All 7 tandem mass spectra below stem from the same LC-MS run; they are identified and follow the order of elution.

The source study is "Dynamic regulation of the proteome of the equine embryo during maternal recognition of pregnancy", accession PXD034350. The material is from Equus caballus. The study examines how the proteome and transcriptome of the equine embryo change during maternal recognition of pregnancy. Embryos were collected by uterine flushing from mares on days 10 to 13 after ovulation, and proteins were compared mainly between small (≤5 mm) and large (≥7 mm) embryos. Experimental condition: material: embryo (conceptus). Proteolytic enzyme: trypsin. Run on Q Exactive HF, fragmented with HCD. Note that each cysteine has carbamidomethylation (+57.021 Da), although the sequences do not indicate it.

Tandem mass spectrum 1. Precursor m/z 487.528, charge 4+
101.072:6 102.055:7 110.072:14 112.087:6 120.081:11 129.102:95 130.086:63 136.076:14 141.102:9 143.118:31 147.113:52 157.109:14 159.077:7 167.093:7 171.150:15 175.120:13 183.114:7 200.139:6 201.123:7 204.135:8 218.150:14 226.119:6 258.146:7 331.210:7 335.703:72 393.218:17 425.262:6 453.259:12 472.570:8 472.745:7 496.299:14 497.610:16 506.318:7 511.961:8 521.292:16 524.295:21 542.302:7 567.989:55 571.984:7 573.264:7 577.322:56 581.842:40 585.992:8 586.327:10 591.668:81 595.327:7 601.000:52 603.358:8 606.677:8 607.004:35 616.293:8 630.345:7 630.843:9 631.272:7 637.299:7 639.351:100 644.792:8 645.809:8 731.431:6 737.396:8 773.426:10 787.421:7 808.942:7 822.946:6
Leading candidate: RPLRPQVVTDDGRAPAAK - good
Mods: none | Calculated monoisotopic mass: 1946.0810 Da | Bond coverage: 7 of 17 | Taxon: Equus caballus | Measured neutral mass: 1946.083 Da
Labelled peaks:
immonium Q: 101.072
immonium R-NH3: 112.087
y1-H2O+: 129.102
y1-NH3+: 130.086
y1+: 147.113
b4+++: 175.120
y2-H2O+: 200.139
y2-NH3+: 201.123
y2+: 218.150
internal-PQ: 226.119
y7++: 335.703
y8++: 393.218
b13+++: 497.610
b4-NH3+: 506.318
b14+++: 521.292
b16+++: 577.322
b10++: 581.842
b17+++: 601.000
b11-H2O++: 630.345
b11-NH3++: 630.843
b11++: 639.351
b6-NH3+: 731.431
b13-NH3++: 737.396

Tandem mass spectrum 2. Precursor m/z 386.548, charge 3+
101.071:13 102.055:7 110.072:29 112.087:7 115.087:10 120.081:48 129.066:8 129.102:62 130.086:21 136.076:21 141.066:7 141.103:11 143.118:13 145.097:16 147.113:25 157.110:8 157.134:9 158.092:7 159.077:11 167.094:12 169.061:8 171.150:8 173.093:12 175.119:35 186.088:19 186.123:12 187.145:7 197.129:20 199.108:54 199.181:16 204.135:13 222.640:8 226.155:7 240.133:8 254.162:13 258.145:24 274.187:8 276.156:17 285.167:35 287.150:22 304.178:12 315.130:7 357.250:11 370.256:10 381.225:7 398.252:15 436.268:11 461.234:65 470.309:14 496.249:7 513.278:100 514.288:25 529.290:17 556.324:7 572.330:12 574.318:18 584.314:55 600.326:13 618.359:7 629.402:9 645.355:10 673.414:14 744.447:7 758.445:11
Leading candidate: RQLDALGQEK - firm
Mods: none | Calculated monoisotopic mass: 1156.6200 Da | Bond coverage: 7 of 9 | Taxon: Equus caballus | Measured neutral mass: 1156.622 Da
Labelled peaks:
immonium Q: 101.071
immonium E: 102.055
immonium R-NH3: 112.087
y1-H2O+: 129.102
y1-NH3+: 130.086
y1+: 147.113
y2-H2O+: 258.145
y2+: 276.156
b2+: 285.167
internal-GQE: 315.130
a3+: 370.256
b3-NH3+: 381.225
b3+: 398.252
y4+: 461.234
b4-NH3+: 496.249
b4+: 513.278
a5+: 556.324
y5+: 574.318
b5+: 584.314
y6+: 645.355

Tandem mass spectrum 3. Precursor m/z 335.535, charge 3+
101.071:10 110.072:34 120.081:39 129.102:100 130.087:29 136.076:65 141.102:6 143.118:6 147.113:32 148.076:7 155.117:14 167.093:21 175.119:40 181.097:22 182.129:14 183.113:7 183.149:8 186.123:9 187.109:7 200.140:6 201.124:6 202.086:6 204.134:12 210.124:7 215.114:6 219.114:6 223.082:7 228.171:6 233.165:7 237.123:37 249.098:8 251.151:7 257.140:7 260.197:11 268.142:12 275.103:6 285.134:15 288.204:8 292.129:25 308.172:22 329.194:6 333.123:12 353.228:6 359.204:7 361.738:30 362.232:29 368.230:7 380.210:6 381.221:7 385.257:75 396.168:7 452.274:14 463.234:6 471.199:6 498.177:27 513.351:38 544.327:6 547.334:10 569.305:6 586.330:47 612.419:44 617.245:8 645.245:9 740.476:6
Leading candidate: TYQVKPIR - firm
Mods: none | Calculated monoisotopic mass: 1003.5815 Da | Bond coverage: 7 of 7 | Measured neutral mass: 1003.583 Da
Labelled peaks:
immonium Q: 101.071
immonium Y: 136.076
y1+: 175.119
a2+: 237.123
y2+: 288.204
b6++: 359.204
y6-NH3++: 362.232
y3-NH3+: 368.230
y3+: 385.257
y7++: 452.274
y4+: 513.351
y5+: 612.419
y6+: 740.476

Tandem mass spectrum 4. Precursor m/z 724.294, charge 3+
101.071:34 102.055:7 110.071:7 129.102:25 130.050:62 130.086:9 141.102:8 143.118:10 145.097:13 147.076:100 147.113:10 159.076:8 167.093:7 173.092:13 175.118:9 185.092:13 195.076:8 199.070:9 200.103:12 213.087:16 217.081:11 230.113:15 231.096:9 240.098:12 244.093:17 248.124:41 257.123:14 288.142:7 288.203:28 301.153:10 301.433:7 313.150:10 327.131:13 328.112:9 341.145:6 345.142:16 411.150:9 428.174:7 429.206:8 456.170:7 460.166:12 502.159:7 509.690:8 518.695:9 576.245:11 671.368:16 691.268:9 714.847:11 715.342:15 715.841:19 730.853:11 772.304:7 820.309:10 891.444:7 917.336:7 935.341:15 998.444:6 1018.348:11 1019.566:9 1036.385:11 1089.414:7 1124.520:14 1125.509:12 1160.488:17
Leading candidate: TAQQM[Oxidation]DEDTAQQTDQDTTQ - firm
Mods: oxidation on M5 | Calculated monoisotopic mass: 2169.8604 Da | Bond coverage: 10 of 18 | Taxon: Equus caballus | Measured neutral mass: 2169.860 Da
Labelled peaks:
immonium Q: 101.071
immonium E: 102.055
y1-NH3+: 130.050
a2+: 145.097
y1+: 147.076
b2+: 173.092
y2-H2O+: 230.113
y2-NH3+: 231.096
y2+: 248.124
b3+: 301.153
internal-QTD-H2O: 327.131
internal-QTD: 345.142
b4+: 429.206
internal-TDQD: 460.166
b5+: 576.245
b6+: 691.268
b7+: 820.309
b8-H2O+: 917.336
b8+: 935.341
b9+: 1036.385
b10-H2O+: 1089.414

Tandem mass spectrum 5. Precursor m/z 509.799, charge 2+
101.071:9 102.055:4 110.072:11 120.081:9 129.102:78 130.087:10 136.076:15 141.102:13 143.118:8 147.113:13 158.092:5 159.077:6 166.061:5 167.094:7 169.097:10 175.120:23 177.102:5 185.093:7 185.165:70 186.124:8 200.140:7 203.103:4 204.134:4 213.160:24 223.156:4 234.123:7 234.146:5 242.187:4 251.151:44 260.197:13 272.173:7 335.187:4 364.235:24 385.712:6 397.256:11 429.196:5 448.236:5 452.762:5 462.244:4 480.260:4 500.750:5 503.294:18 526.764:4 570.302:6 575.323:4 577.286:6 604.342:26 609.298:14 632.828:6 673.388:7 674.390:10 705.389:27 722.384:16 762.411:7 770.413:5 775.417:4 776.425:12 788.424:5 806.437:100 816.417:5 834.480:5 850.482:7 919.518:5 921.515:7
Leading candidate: VITTTGSAIR - firm
Mods: none | Calculated monoisotopic mass: 1017.5819 Da | Bond coverage: 6 of 9 | Taxon: Equus caballus | Measured neutral mass: 1017.583 Da
Labelled peaks:
y1-NH3+: 158.092
y1+: 175.120
a2+: 185.165
b2+: 213.160
y5+: 503.294
y6+: 604.342
y7+: 705.389
y8-H2O+: 788.424
y8+: 806.437
y9+: 919.518

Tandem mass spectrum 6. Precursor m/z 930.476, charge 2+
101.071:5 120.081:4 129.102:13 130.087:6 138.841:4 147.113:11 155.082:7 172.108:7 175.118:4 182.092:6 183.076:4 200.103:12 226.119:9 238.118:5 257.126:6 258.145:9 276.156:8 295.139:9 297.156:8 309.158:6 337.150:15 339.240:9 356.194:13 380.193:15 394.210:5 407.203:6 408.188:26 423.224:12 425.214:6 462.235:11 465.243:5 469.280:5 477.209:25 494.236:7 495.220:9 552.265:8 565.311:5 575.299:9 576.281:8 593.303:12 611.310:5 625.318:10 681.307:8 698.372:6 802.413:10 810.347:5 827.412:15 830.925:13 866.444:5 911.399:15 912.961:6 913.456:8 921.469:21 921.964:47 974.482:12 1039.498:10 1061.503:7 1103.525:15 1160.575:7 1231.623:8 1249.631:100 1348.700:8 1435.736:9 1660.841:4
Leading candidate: QAGPASVPLKTEEEFEK - firm
Mods: none | Calculated monoisotopic mass: 1858.9313 Da | Bond coverage: 14 of 16 | Measured neutral mass: 1858.937 Da
Labelled peaks:
a1+: 101.071
immonium F: 120.081
y1-H2O+: 129.102
y1-NH3+: 130.087
y1+: 147.113
internal-GP: 155.082
a2+: 172.108
b2-H2O+: 182.092
b2-NH3+: 183.076
b2+: 200.103
internal-AGP: 226.119
b3+: 257.126
y2-H2O+: 258.145
y2+: 276.156
internal-AGPA: 297.156
b4-NH3+: 337.150
internal-PLK: 339.240
b5-H2O+: 407.203
b5-NH3+: 408.188
y3+: 423.224
b5+: 425.214
b6-H2O+: 494.236
b6-NH3+: 495.220
y4+: 552.265
b7-H2O+: 593.303
b7+: 611.310
y10++: 625.318
y5+: 681.307
internal-PLKTEE: 698.372
y14++: 802.413
y6+: 810.347
y15++: 830.925
y16++: 866.444
y7+: 911.399
prec-H2O++: 921.469
prec-NH3++: 921.964
y8+: 1039.498
y10-H2O+: 1231.623
y10+: 1249.631
y11+: 1348.700
y12+: 1435.736
y15+: 1660.841

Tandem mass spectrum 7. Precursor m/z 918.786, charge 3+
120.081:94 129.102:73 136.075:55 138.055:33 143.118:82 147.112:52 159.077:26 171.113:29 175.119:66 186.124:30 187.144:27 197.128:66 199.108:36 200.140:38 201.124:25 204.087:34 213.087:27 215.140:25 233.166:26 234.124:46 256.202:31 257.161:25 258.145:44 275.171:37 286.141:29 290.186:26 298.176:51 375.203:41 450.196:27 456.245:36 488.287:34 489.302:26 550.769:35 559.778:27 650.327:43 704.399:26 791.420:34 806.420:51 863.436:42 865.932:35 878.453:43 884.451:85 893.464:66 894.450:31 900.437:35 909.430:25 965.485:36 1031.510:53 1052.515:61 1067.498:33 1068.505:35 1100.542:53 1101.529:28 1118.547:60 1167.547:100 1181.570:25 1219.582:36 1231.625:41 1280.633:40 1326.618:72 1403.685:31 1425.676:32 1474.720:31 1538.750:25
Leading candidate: RLLEAGEDFSLGDALDSSSSSQTIQK - firm
Mods: none | Calculated monoisotopic mass: 2753.3355 Da | Bond coverage: 15 of 25 | Measured neutral mass: 2753.336 Da
Labelled peaks:
immonium F: 120.081
y1-H2O+: 129.102
y1+: 147.112
y2-H2O+: 257.161
y2-NH3+: 258.145
y2+: 275.171
internal-LGD: 286.141
y4+: 489.302
b10-H2O++: 550.769
b10++: 559.778
y6+: 704.399
y7+: 791.420
y8+: 878.453
b8+: 884.451
y9+: 965.485
b9+: 1031.510
y10+: 1052.515
b10-H2O+: 1100.542
b10-NH3+: 1101.529
b10+: 1118.547
y11+: 1167.547
b11+: 1231.625
y12+: 1280.633
b13+: 1403.685
b14+: 1474.720